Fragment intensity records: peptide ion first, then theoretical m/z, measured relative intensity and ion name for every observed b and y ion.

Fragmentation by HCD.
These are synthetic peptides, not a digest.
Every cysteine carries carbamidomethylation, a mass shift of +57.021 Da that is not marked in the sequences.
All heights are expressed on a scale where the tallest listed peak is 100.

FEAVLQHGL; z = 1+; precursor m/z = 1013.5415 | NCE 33
277.118 21 [b2]
326.182 100 [y3]
348.155 55 [b3]
447.224 32 [b4]
454.241 16 [y4]
560.308 14 [b5]
567.325 21 [y5]
666.393 7 [y6]
688.366 10 [b6]
737.430 9 [y7]
825.425 20 [b7]
882.447 10 [b8]

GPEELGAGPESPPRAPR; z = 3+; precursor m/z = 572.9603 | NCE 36
155.081 28 [b2]
175.119 5 [y1]
272.172 4 [y2]
284.124 21 [b3]
343.209 5 [y3]
347.211 8 [y6++]
390.727 25 [y7++]
413.167 9 [b4]
503.775 11 [y9++]
526.251 1 [b5]
532.286 29 [y10++]
567.804 18 [y11++]
596.315 100 [y12++]
652.857 44 [y13++]
693.415 4 [y6]
717.378 19 [y14++]
780.448 3 [y7]
781.900 12 [y15++]

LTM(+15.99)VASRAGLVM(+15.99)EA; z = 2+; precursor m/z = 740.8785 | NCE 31
215.139 19 [b2]
219.098 7 [y2]
362.174 39 [b3]
366.133 100 [y3]
452.239 14 [b9++]
461.243 15 [b4]
465.201 21 [y4]
475.242 2 [y9++]
508.781 18 [b10++]
532.280 7 [b5]
558.316 8 [b11++]
578.285 3 [y5]
631.833 12 [b12++]
633.813 3 [y12++]
635.307 2 [y6]
684.336 4 [y13++]
696.355 6 [b13++]
706.344 4 [y7]
775.413 13 [b7]
846.450 16 [b8]
862.445 9 [y8]
903.472 20 [b9]
949.477 48 [y9]
1016.556 47 [b10]
1020.514 70 [y10]
1115.624 68 [b11]
1119.583 41 [y11]
1262.660 13 [b12]
1266.618 15 [y12]

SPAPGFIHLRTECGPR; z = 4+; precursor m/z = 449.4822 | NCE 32
175.119 2 [y1]
185.092 19 [b2]
256.129 5 [b3]
272.172 1 [y2]
329.193 2 [y3]
375.858 9 [y9+++]
413.552 1 [y10+++]
438.211 5 [y7++]
462.575 3 [y11+++]
481.582 8 [y12+++]
489.224 5 [y4]
494.753 21 [y8++]
508.586 4 [b14+++]
513.933 100 [y13+++]
537.612 5 [y14+++]
563.283 43 [y9++]
619.825 23 [y10++]
693.359 20 [y11++]
719.314 3 [y6]
721.870 83 [y12++]
762.375 3 [b14++]
770.396 23 [y13++]
805.915 3 [y14++]

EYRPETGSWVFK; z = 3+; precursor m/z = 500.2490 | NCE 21
147.113 21 [y1]
197.128 1 [y3++]
290.168 21 [y4++]
294.181 33 [y2]
333.684 21 [y5++]
362.195 16 [y6++]
388.682 2 [b6++]
393.250 39 [y3]
412.719 29 [y7++]
449.214 5 [b3]
525.766 7 [y9++]
553.749 1 [b9++]
579.329 54 [y4]
603.817 22 [y10++]
666.361 46 [y5]
675.310 5 [b5]
685.349 11 [y11++]
723.382 100 [y6]
824.430 37 [y7]
833.379 1 [b7]
953.473 2 [y8]

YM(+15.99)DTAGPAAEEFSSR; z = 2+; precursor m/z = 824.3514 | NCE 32
175.119 6 [y1]
262.151 3 [y2]
311.106 24 [b2]
349.183 9 [y3]
426.133 23 [b3]
496.251 12 [y4]
497.235 4 [y9++]
525.746 2 [y10++]
527.181 10 [b4]
598.218 4 [b5]
625.294 12 [y5]
655.239 4 [b6]
754.337 15 [y6]
825.374 19 [y7]
896.411 9 [y8]
993.464 67 [y9]
1050.485 100 [y10]
1121.522 47 [y11]
1222.570 24 [y12]
1337.597 50 [y13]

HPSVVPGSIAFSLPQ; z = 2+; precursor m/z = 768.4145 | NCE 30
147.076 14 [y1]
235.119 4 [b2]
244.129 100 [y2]
357.213 3 [y3]
381.201 2 [b8++]
437.743 5 [b9++]
473.261 7 [b10++]
520.288 10 [b5]
590.311 2 [b12++]
761.394 4 [b8]
874.478 5 [b9]
945.515 6 [b10]
1092.584 3 [b11]
1179.616 4 [b12]
1292.700 16 [b13]

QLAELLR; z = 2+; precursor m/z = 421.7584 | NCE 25
175.119 21 [y1]
242.150 9 [b2]
288.203 27 [y2]
301.187 13 [y5++]
313.187 3 [b3]
357.729 1 [y6++]
401.287 67 [y3]
530.330 44 [y4]
601.367 100 [y5]
714.451 7 [y6]

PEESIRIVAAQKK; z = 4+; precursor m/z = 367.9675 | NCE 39
147.113 27 [y1]
227.103 22 [b2]
237.655 2 [y4++]
253.169 5 [y7+++]
275.208 24 [y2]
356.145 6 [b3]
356.685 100 [b6++]
403.266 4 [y3]
413.227 23 [b7++]
443.177 4 [b4]
462.761 7 [b8++]
474.303 9 [y4]
545.341 10 [y5]
557.359 2 [y10++]
644.409 2 [y6]
712.362 9 [b6]
825.446 4 [b7]
924.515 2 [b8]
995.552 1 [b9]